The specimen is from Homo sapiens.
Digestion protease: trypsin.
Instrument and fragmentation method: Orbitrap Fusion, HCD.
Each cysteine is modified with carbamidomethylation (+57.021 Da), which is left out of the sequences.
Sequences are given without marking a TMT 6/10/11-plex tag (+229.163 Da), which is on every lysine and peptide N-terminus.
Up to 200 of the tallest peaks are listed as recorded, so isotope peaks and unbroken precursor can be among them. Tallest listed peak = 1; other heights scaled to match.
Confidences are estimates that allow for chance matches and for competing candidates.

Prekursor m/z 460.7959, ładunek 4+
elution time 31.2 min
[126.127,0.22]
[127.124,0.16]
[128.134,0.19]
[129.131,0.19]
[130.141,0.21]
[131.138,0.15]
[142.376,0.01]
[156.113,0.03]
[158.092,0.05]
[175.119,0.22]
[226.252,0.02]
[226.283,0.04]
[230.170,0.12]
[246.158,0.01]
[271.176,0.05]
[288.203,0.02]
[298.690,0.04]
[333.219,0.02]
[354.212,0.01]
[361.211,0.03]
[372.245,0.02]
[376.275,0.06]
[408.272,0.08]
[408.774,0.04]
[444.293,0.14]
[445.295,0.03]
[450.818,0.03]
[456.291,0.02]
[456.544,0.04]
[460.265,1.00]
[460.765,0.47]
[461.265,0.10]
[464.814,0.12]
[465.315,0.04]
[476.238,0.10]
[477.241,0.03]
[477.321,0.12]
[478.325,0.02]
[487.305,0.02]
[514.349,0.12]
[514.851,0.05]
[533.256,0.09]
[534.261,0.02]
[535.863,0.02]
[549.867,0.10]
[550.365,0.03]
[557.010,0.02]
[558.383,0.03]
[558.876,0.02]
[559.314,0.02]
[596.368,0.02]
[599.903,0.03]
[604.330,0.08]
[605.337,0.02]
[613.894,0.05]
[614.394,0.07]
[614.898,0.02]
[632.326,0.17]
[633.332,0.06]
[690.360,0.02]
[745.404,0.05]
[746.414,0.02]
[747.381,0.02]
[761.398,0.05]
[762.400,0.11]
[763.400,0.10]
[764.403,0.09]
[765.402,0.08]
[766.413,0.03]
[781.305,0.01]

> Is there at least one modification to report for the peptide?
No, nothing to report.

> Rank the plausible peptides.
VKEIVAQHTK
Probability: 99%
Not ruled out: -

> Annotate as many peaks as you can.
376.28 (y1); 477.32 (y2); 408.27 (b3^2+); 464.81 (b4^2+); 514.35 (b5^2+); 549.87 (b6^2+); 613.89 (b7^2+); 596.37 (y3-18); 298.69 (y3-18^2+); 456.29 (parent-18^4+); 456.54 (parent-17^4+); 230.17 (whole tag); 126.13 (reporter); 127.12 (reporter); 128.13 (reporter); 129.13 (reporter); 130.14 (reporter); 131.14 (reporter); 408.77 (b3^2+ iso1); 465.32 (b4^2+ iso1); 478.33 (y2 iso1); 514.85 (b5^2+ iso1); 550.37 (b6^2+ iso1); 614.39 (b7^2+ iso1); 614.90 (b7^2+ iso2)

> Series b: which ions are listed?
b3, b4, b5, b6 and b7.

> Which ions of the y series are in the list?
y1 and y2.